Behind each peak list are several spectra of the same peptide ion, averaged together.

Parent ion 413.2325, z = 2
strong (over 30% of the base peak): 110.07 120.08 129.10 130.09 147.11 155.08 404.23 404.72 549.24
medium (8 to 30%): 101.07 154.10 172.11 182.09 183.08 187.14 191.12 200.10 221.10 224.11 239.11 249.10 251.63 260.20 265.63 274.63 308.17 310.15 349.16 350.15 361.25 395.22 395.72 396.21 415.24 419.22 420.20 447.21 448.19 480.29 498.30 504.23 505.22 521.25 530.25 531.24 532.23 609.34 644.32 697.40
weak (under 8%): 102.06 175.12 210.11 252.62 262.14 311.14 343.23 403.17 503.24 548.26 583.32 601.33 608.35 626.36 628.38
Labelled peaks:
| m/z | ion |
|---|---|
| 147.11 | y1 +K |
| 260.20 | y2 +L |
| 361.25 | y3 +T |
| 498.30 | y4 +H |
| 626.36 | y5 +Q |
| 697.40 | y6 +A |
| 200.10 | b2 +QA |
| 129.10 | y1-H2O |
| 130.09 | y1-NH3 |
| 480.29 | y4-H2O |
| 608.35 | y5-H2O |
| 609.34 | y5-NH3 |
| 182.09 | b2-H2O |
| 183.08 | b2-NH3 |
| 310.15 | b3-H2O |
| 311.14 | b3-NH3 |
| 447.21 | b4-H2O |
| 448.19 | b4-NH3 |
| 224.11 | b4-H2O++ |
| 548.26 | b5-H2O |
| 549.24 | b5-NH3 |
| 274.63 | b5-H2O++ |
| 101.07 | a1 |
| 172.11 | a2 |
| 404.23 | precursor-H2O++ |
| 221.10 | int(HT-H2O) |
| 239.11 | int(HT) |
| 110.07 | imm H |
Proposed peptide: QAQHTLK - high, 99%
Chemical formula: C35H60N12O11
Calculated monoisotopic mass: 824.4505 Da
Explained intensity: 60%
Backbone bonds with an ion: 6 of 6
Stretches of unproven order: none

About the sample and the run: Taxonomy: Homo sapiens. Ion dissociation was performed by HCD.